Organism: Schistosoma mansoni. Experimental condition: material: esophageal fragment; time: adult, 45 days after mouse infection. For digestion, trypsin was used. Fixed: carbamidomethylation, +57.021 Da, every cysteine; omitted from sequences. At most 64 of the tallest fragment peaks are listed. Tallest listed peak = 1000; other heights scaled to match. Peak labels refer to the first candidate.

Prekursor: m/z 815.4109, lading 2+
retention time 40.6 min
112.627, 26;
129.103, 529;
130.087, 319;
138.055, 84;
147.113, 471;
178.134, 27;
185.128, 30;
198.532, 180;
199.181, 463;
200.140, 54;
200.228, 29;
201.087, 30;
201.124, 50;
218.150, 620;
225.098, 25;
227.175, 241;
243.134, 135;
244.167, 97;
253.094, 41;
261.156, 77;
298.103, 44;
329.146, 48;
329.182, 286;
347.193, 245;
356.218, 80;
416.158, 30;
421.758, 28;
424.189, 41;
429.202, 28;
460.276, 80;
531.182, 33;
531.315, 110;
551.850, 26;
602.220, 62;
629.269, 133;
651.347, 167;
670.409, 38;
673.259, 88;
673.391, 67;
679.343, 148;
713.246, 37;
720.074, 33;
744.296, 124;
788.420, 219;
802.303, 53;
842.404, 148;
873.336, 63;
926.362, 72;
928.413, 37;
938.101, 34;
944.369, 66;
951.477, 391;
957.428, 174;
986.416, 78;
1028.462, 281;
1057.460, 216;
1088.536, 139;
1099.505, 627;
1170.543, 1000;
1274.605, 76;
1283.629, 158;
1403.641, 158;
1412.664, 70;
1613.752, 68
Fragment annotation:
- y(1)-H2O, 129.103
- y(1)-NH3, 130.087
- y(1), 147.113
- int. AI, 185.128
- a(2), 199.181
- y(2)-H2O, 200.140
- int. EA, 201.087
- y(2)-NH3, 201.124
- y(2), 218.150
- int. DH-CO, 225.098
- b(2), 227.175
- int. LE, 243.134
- int. DH, 253.094
- int. DAAA, 329.146
- y(3)-H2O, 329.182
- y(3), 347.193
- b(3), 356.218
- int. DHY, 416.158
- y(4), 460.276
- int. DHYD, 531.182
- y(5), 531.315
- a(6), 651.347
- y(7), 673.391
- b(6), 679.343
- y(8), 788.420
- b(7), 842.404
- y(9), 951.477
- b(8), 957.428
- b(9), 1028.462
- y(10), 1088.536
- b(10), 1099.505
- b(11), 1170.543
- y(12), 1274.605
- b(12), 1283.629
- y(13), 1403.641
- b(13), 1412.664
Peptide call: LLEADHYDAAAIEAK (0.99)
Formula: C72H112N18O25
Precursor mass error: +1.6 ppm
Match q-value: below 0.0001
Source protein: Spectrin alpha chain (A0A5K4F8H0)
Position in protein: 1456-1470
Observed mass: 1628.807 Da
Residues the ladder does not order: A4-D5